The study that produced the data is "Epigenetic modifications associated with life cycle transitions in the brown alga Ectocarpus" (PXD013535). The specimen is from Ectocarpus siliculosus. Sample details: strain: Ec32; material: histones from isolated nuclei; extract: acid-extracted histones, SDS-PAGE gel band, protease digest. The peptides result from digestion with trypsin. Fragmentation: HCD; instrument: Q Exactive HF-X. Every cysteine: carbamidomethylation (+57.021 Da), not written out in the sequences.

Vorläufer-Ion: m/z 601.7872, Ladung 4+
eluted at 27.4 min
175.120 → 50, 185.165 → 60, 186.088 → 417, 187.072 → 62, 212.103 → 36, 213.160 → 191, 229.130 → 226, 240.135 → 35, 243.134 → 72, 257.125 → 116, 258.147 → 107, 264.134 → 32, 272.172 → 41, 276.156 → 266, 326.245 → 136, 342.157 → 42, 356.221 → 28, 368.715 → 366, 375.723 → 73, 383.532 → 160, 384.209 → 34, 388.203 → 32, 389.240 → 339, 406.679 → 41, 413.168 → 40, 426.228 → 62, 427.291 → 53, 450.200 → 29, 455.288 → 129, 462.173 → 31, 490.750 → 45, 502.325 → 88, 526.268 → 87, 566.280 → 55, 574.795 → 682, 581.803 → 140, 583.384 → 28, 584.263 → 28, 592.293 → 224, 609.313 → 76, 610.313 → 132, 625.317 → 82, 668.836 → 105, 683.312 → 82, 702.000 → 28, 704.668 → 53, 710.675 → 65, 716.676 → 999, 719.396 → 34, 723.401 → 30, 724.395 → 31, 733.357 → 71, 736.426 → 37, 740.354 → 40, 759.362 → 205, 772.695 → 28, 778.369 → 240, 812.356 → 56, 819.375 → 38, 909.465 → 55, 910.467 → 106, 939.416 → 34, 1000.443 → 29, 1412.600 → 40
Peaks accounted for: 175.120: y1 +R, 272.172: y2 +P, 736.426: y7, 368.715: y7 2+, 426.228: y8 2+ +D, 490.750: y9 2+ +E, 526.268: y10 2+ +A, 574.795: y11 2+ +P, 383.532: y11 3+, 625.317: y12 2+ +T, 668.836: y13 2+ +S, 733.357: y14 2+ +E, 819.375: y16 2+ +GD, 716.676: y21 3+, 740.354: y22 3+ +A, 759.362: y23 3+ +G, 778.369: y24 3+ +G, 186.088: b3 +AGG, 257.125: b4 +A, 719.396: y7-NH3, 566.280: y11-NH3 2+, 229.130: a4, 187.072: int(GE), 212.103: int(GGP), 413.168: int(PAED)
Proposed peptide: AGGAPGR(me)GEGDESTPAEDGGPPRPR
Probability: 45%
Could also be: AGGAPGRGE(me)GDESTPAEDGGPPRPR (prob. 30%); AGGAPGRGEGD(me)ESTPAEDGGPPRPR (prob. 10%)
Measured neutral mass: 2403.120 Da